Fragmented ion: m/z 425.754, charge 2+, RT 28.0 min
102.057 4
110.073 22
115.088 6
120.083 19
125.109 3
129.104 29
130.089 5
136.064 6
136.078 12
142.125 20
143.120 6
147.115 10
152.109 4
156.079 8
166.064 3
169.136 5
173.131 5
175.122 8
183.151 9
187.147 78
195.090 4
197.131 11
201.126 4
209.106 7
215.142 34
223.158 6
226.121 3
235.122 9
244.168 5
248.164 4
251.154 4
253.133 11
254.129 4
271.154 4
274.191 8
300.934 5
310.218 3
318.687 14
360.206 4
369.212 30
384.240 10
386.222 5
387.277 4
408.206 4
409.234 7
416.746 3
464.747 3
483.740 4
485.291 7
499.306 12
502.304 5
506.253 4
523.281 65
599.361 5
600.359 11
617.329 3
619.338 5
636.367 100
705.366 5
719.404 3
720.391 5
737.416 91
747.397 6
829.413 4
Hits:
1. ITINRPH (confidence 0.99)
Mods: none; Molecular formula: C37H63N13O10; Calculated monoisotopic mass: 849.4821 Da; Explained intensity: 65%; Protein match: 1,4-dihydroxy-2-naphthoyl-CoA synthase (menB, A0A1D2LP08); Location: 26-32; Protein's organism: Brochothrix thermosphacta; Cleavage: one end was not made by the enzyme; Order not shown by the fragments: none
Fragment assignments:
102.057 4 unassigned
110.073 22 immonium H
115.088 6 unassigned
120.083 19 unassigned
125.109 3 unassigned
129.104 29 unassigned
130.089 5 unassigned
136.064 6 unassigned
136.078 12 unassigned
142.125 20 unassigned
143.120 6 unassigned
147.115 10 unassigned
152.109 4 unassigned
156.079 8 y1
166.064 3 unassigned
169.136 5 unassigned
173.131 5 unassigned
175.122 8 unassigned
183.151 9 unassigned
187.147 78 a2
195.090 4 unassigned
197.131 11 b2-H2O
201.126 4 unassigned
209.106 7 unassigned
215.142 34 b2
223.158 6 unassigned
226.121 3 unassigned
235.122 9 y2-H2O
244.168 5 unassigned
248.164 4 unassigned
251.154 4 unassigned
253.133 11 y2
254.129 4 unassigned
271.154 4 internal-NR
274.191 8 unassigned
300.934 5 unassigned
310.218 3 b3-H2O
318.687 14 y5++
360.206 4 y6-H2O++
369.212 30 y6++
384.240 10 internal-INR
386.222 5 unassigned
387.277 4 unassigned
408.206 4 unassigned
409.234 7 y3
416.746 3 precursor-H2O++
464.747 3 unassigned
483.740 4 unassigned
485.291 7 internal-TINR
499.306 12 unassigned
502.304 5 unassigned
506.253 4 y4-NH3
523.281 65 y4
599.361 5 unassigned
600.359 11 unassigned
617.329 3 unassigned
619.338 5 y5-NH3
636.367 100 y5
705.366 5 unassigned
719.404 3 y6-H2O
720.391 5 y6-NH3
737.416 91 y6
747.397 6 unassigned
829.413 4 unassigned

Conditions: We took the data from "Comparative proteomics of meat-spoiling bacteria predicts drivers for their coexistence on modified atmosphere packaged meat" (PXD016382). Experimental condition: material: bacterial cells; medium: meat simulation medium; time: exponential growth phase. Cleavage enzyme: trypsin. Spectra were acquired by HCD fragmentation; the instrument was Q Exactive HF-X.